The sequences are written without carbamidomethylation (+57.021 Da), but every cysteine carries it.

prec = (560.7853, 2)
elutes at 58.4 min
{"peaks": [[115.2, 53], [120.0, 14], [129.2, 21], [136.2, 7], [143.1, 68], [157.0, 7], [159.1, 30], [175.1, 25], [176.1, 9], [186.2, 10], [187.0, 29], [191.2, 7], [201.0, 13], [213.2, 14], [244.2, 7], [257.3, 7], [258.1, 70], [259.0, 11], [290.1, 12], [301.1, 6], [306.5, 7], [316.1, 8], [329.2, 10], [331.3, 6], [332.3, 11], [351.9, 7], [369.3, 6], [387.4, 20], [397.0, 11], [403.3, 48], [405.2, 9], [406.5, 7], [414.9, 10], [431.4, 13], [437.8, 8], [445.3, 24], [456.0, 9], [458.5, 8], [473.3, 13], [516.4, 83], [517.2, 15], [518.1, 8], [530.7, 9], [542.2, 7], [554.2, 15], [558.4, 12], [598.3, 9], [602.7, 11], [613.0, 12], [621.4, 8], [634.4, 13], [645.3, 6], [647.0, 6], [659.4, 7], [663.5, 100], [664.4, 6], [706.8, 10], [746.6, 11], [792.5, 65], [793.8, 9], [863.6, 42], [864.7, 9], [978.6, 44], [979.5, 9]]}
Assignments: 175.1 y1, 290.1 y2, 403.3 y3, 516.4 y4, 663.5 y5, 332.3 y5^2, 792.5 y6, 397.0 y6^2, 863.6 y7, 978.6 y8, 143.1 b2, 258.1 b3, 329.2 b4, 458.5 b5, 645.3 y5-H2O, 115.2 a2, 301.1 a4, 120.0 imm F, 517.2 y4 13C, 664.4 y5 13C, 864.7 y7 13C, 979.5 y8 13C
Assignment: AADAEFLIDR
Reliability: confident, 99%
Mods: none | Theoretical neutral mass: 1119.5560 Da | Precursor error: +0.0 ppm | Bond coverage: 8 of 9 | Residues whose order the peaks leave open: none

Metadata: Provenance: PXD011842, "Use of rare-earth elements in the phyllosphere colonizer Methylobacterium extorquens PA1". Organism(s): Methylorubrum extorquens PA1. Experimental condition: strain: PA1; material: bacterial cells. Enzyme: trypsin. The spectra come from Orbitrap Fusion, and fragmentation was by HCD. Fragment masses are of low resolution, good to about 0.5 m/z.